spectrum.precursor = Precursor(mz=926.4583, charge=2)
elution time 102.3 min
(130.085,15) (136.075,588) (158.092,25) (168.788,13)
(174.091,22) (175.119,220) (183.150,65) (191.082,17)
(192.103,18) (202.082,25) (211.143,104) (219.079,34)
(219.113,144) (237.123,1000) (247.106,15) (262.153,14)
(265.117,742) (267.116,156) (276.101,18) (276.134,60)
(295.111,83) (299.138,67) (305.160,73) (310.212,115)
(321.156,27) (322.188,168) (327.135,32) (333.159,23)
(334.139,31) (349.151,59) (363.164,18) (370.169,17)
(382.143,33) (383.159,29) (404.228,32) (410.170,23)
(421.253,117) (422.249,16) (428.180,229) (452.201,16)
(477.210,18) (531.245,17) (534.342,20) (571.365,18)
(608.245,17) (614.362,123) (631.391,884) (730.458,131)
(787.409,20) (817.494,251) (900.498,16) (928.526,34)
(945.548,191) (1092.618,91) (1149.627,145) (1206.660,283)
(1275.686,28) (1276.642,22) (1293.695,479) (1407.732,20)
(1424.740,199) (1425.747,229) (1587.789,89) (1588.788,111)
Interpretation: TYYMSGGFQSVPIVFR (99%)
Mods: none
Elemental formula: C87H126N20O23S
Theoretical neutral mass: 1850.9025 Da
Share of listed intensity explained: 93%
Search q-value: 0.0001
Observed mass: 1850.902 Da
Order not fixed by the main ion series: T1-Y2
Annotation: [(237.123, "a2"), (631.391, "y5"), (265.117, "b2"), (136.075, "imm Y"), (1293.695, "y12"), (1206.660, "y11"), (817.494, "y7"), (428.180, "b3"), (1425.747, "y13+i"), (175.119, "y1"), (1424.740, "y13"), (945.548, "y8"), (322.188, "y2"), (267.116, "internal YM-CO"), (1149.627, "y10"), (730.458, "y6"), (614.362, "y5-NH3"), (421.253, "y3"), (310.212, "internal VPI"), (1588.788, "y14+i"), (211.143, "internal PI"), (1092.618, "y9"), (1587.789, "y14"), (295.111, "internal YM"), (305.160, "y2-NH3"), (299.138, "internal YY-CO"), (183.150, "internal PI-CO"), (276.134, "internal FQ"), (349.151, "internal SGGF"), (219.079, "internal MS"), (928.526, "y8-NH3"), (382.143, "internal YMS"), (327.135, "internal YY"), (404.228, "y3-NH3"), (1275.686, "y12-H2O"), (202.082, "internal SGG"), (158.092, "y1-NH3"), (410.170, "b3-H2O"), (534.342, "y4"), (276.101, "internal MSG"), (363.164, "internal FQS"), (247.106, "b2-H2O")]

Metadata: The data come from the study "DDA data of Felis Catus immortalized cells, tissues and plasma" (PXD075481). Species sampled: Felis catus. Experimental condition: material: brain tissue; health: healthy. Enzyme: trypsin. Acquisition: HCD on Q Exactive HF.